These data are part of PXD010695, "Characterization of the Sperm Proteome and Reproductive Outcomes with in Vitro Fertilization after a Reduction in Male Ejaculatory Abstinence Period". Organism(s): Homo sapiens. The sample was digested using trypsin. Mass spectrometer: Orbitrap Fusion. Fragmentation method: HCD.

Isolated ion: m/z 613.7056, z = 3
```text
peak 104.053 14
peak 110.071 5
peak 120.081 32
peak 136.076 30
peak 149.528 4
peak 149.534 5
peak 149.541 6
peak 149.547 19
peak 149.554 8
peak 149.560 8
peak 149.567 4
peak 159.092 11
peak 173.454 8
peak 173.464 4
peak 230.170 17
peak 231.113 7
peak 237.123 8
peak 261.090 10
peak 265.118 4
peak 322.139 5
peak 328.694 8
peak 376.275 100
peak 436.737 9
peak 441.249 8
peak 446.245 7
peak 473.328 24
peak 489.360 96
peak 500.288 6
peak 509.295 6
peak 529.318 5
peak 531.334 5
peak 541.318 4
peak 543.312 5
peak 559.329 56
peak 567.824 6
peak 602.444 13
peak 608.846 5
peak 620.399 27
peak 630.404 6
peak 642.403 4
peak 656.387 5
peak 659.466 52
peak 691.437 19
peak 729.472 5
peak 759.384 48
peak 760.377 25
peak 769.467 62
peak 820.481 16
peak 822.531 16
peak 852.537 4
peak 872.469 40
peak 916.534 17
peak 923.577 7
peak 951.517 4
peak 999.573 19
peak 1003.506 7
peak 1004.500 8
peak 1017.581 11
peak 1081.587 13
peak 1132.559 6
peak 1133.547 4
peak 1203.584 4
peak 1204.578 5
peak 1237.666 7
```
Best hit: (tmt)-ESIPLFTYGLIK(tmt)
Est. probability: 0.99
Also possible: none
Mods: a TMT 6/10/11-plex tag on the N-terminus and a TMT 6/10/11-plex tag on K12
Chemical formula: C83[13C]8H145N15[15N]2O22
Monoisotopic mass: 1838.0959 Da
Error: -0.5 ppm
Intensity explained: 56%
Bonds covered: 10 of 11
Protein match: Cytosolic arginine sensor for mTORC1 subunit 2 (CASTOR2, A6NHX0)
Position in protein: 18-29
Organism: Homo sapiens
Fragment ions: 120.08 (imm. F), 136.08 (imm. Y), 230.17 (intact tag), 237.12 (int TY-CO), 265.12 (int TY), 322.14 (int TYG), 376.28 (y1), 446.25 (b2), 489.36 (y2), 531.33 (a3), 541.32 (b3-H2O), 559.33 (b3), 602.44 (y3), 656.39 (b4), 659.47 (y4), 769.47 (b5), 822.53 (y5), 916.53 (b6), 923.58 (y6), 999.57 (b7-H2O), 1017.58 (b7), 1237.67 (b9)